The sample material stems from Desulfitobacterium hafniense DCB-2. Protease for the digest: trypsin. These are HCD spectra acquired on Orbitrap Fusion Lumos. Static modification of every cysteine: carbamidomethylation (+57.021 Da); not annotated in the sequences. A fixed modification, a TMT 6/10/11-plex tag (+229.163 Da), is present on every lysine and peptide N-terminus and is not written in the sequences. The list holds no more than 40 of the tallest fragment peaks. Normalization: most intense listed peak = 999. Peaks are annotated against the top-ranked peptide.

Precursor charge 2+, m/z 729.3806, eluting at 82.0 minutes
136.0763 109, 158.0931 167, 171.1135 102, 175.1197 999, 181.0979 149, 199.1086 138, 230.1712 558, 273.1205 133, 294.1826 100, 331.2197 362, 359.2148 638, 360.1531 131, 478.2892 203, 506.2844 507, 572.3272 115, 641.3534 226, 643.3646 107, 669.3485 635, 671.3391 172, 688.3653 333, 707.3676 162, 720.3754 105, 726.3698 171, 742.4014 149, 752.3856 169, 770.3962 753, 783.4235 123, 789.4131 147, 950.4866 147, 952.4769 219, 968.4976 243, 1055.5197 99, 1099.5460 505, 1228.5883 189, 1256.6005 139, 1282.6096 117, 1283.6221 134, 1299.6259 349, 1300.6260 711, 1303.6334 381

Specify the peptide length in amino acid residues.
Peptide length = 10 residues.

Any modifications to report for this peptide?
None to report.

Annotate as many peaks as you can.
175.1197 y1 +R; 688.3653 y6; 789.4131 y7 +T; 952.4769 y8 +Y; 1099.5460 y9 +F; 359.2148 b1 +E; 506.2844 b2 +F; 669.3485 b3 +Y; 770.3962 b4 +T; 968.4976 b6 +PT; 158.0931 y1-NH3; 273.1205 y2-NH3; 360.1531 y3-NH3; 671.3391 y6-NH3; 752.3856 b4-H2O; 950.4866 b6-H2O; 331.2197 a1; 478.2892 a2; 641.3534 a3; 742.4014 a4; 720.3754 precursor-H2O++; 171.1135 internal TP-CO; 181.0979 internal TP-H2O; 199.1086 internal TP; 136.0763 immonium Y; 230.1712 tag ion

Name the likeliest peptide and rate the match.
EFYTPTLSDR
Reliability: 0.99

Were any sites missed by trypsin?
None present.